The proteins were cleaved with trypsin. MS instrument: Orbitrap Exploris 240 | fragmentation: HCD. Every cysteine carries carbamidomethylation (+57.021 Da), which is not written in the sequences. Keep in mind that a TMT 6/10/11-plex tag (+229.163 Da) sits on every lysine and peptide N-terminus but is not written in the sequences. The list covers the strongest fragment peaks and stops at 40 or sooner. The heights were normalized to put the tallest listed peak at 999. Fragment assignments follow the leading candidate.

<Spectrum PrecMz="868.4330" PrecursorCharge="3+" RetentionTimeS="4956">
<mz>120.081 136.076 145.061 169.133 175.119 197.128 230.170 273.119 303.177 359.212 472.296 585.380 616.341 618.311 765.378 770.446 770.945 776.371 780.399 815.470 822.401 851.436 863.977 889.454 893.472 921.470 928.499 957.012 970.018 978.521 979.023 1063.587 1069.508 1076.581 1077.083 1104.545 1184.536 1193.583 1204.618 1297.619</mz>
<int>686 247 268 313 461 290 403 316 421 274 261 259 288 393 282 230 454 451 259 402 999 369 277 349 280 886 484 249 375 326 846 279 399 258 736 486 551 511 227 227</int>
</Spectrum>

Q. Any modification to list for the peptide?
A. No, there is none to report.

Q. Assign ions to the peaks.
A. 175.119 (y1); 780.399 (y7); 851.436 (y8); 1069.508 (y10); 1184.536 (y11); 1297.619 (y12); 618.311 (b3); 765.378 (b4); 822.401 (b5); 921.470 (b6); 1193.583 (b9); 893.472 (a6); 273.119 (int. SGQ); 120.081 (imm F); 230.170 (tag ion)

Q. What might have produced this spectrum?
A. LCDFGVSGQLIDSMANSFVGTR [confident]
Another precursor seems to contribute: ELLTEFGYKGEETPVIVGSALCALEQR, charge 4, m/z 867.72; its peaks: 303.177 (y2); 472.296 (b2); 585.380 (b3); 616.341 (y5); 776.371 (y6); 815.470 (b5); 889.454 (y7); 1104.545 (y10)